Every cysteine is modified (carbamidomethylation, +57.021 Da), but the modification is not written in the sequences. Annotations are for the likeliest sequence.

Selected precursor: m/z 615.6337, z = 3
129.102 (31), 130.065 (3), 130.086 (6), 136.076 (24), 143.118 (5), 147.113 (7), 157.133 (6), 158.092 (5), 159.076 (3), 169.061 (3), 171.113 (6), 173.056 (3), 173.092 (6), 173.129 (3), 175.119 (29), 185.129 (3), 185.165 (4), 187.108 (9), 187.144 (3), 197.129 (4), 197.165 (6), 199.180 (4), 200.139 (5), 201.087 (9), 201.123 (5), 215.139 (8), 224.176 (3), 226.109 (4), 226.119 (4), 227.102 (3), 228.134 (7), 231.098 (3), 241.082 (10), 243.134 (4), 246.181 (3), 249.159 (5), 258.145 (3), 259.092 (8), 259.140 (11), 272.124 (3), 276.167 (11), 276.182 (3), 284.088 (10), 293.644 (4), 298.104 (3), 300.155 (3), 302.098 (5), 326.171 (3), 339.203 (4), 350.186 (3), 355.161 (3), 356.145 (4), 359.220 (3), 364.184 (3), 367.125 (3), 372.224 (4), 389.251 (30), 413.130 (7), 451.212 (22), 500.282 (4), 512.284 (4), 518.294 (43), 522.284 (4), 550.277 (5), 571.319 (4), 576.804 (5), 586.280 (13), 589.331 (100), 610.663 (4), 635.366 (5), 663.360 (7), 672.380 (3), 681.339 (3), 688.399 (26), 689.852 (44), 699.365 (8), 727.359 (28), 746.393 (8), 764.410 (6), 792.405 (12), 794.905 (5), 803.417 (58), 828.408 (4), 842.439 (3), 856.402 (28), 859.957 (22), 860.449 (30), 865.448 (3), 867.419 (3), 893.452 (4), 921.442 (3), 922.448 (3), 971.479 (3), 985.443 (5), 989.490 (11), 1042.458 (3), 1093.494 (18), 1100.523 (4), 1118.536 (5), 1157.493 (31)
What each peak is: 136.076 = imm. Y, 143.118 = int(VA-CO), 158.092 = y1-NH3, 171.113 = int(VA), 173.056 = int(GD), 173.092 = int(AE-CO), 175.119 = y1, 187.144 = int(IT-CO), 197.129 = int(IT-H2O), 201.087 = int(AE), 215.139 = int(IT), 226.109 = b3++, 231.098 = int(EE-CO), 241.082 = int(EE-H2O), 243.134 = int(LE), 259.092 = int(EE), 259.140 = y2-NH3, 272.124 = int(GDV), 276.167 = y2, 276.182 = a2, 284.088 = int(EGD-H2O), 300.155 = int(VAE), 302.098 = int(EGD), 364.184 = b5++, 372.224 = y3-NH3, 389.251 = y3, 451.212 = b3, 500.282 = y4-H2O, 518.294 = y4, 550.277 = b4-CH4SO, 571.319 = y5-H2O, 589.331 = y5, 663.360 = b5-CH4SO, 688.399 = y6, 699.365 = a5, 727.359 = b5, 792.405 = b6-CH4SO, 828.408 = a6, 842.439 = y8-H2O, 856.402 = b6, 860.449 = y8, 921.442 = b7-CH4SO, 922.448 = b7-CH4SO isotope, 971.479 = y9-H2O, 985.443 = b7, 989.490 = y9, 1042.458 = b8, 1093.494 = b9-CH4SO, 1100.523 = y10-H2O, 1118.536 = y10, 1157.493 = b9
Suggested sequence: RFM[Oxidation]YLEEGDVAEITR
Match confidence: 99%
Elemental formula: C80H125N21O27S
Monoisotopic mass: 1843.8774 Da
Precursor error: +1.0 ppm
Bond coverage: 11 of 14
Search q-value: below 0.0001
Protein's organism: Aliivibrio salmonicida
Precursor neutral mass: 1843.879 Da
Order not shown by the fragments: R1-M3, Y4-L5

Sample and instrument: Species: Aliivibrio salmonicida LFI1238. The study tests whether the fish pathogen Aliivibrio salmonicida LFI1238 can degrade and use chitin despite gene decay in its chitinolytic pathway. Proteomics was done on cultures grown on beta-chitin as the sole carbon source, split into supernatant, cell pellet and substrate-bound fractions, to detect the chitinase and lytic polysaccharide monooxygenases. The sample: strain: LFI1238; medium: minimal medium with 1% beta-chitin as sole carbon source; time: mid-exponential phase. The protease used was trypsin. MS/MS on Q Exactive, fragmentation by HCD.